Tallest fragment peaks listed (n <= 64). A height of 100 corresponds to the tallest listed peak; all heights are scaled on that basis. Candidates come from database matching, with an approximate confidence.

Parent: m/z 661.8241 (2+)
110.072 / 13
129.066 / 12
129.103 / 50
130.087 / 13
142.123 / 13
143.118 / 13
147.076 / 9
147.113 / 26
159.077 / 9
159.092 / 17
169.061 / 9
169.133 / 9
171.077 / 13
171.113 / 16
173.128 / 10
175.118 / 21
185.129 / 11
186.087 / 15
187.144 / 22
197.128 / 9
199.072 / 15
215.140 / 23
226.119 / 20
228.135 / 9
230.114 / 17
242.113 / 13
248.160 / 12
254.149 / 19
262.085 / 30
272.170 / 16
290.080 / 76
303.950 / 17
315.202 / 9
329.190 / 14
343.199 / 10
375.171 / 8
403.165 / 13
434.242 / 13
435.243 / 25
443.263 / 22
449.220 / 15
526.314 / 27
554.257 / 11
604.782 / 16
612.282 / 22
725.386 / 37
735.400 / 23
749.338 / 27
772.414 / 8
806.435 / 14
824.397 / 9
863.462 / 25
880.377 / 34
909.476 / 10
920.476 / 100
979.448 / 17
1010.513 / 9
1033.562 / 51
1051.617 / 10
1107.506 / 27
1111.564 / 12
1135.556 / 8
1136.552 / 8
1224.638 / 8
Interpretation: C(+57.02)EIGGASSSSIVR - 95%
Modified residues: carbamidomethylation on C1; Precursor error: +3.0 ppm; Intensity explained: 31%; Bond coverage: 6 of 12; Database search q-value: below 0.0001; Order not shown by the fragments: C1-E2, S7-V12
Fragment ions:
y1 175.118
y7 735.400
y8 806.435
y9 863.462
y10 920.476
y11 1033.562
b2 290.080
b3 403.165
a2 262.085
a3 375.171
internal GGA 186.087
internal IGG 228.135
Likely also present: LTGAVMHYGNMK, charge 2, m/z 661.32; its peaks: y1 147.113, b2 215.140, b4 343.199, y4 449.220, y5 612.282, y6 749.338, y7 880.377, y8 979.448, y10 1107.506

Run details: Sample from Mus musculus. The study examines brain proteome changes in a creatine transporter (Slc6a8) knockout mouse model of creatine transporter deficiency and the effect of intranasal dodecyl creatine ester treatment. Label-free proteomics was done on cortex, hippocampus, cerebellum, brain stem and muscle from wild-type, vehicle-treated knockout and treated knockout mice (8 per group). This run set holds vehicle-treated knockout and wild-type mice. enzyme=trypsin. The mass spectrometer used was Q Exactive HF, with HCD as the fragmentation method.